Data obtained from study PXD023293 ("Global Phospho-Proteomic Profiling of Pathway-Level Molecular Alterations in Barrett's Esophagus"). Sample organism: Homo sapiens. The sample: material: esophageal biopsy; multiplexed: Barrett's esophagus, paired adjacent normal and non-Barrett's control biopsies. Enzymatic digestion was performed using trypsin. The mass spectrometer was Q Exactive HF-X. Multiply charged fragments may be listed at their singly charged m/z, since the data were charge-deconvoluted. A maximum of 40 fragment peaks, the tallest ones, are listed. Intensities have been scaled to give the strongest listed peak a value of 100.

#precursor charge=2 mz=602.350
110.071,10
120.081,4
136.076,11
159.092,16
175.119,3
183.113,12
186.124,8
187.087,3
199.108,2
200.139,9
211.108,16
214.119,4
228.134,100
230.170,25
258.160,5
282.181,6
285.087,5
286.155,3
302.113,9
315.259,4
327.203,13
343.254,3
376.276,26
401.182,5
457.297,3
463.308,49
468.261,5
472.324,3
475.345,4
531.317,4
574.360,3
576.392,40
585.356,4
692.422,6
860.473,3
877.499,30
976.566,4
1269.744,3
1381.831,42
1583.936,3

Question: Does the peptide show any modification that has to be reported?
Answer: Yes. Present: a TMT 6/10/11-plex tag on K8.

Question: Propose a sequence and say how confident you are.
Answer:
* LNVWDLSK[TMT6plex] [0.98]

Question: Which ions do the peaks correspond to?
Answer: imm(W) = 159.092, internal NV-CO = 186.124, a2 = 200.139, b2-NH3 = 211.108, internal NV = 214.119, b2 = 228.134, intact tag = 230.170, internal VW-CO = 258.160, internal VW = 286.155, internal WD = 302.113, b3 = 327.203, y1 = 376.276, internal VWD = 401.182, y2 = 463.308, y3 = 576.392, y5-NH3 = 860.473, y5 = 877.499, y6 = 976.566

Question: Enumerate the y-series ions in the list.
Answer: y1, y2, y3, y5 and y6.

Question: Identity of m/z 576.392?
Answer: The ion y3 gives the peak at m/z 576.392; it corresponds to the last 3 residues (LSK), charge 1+.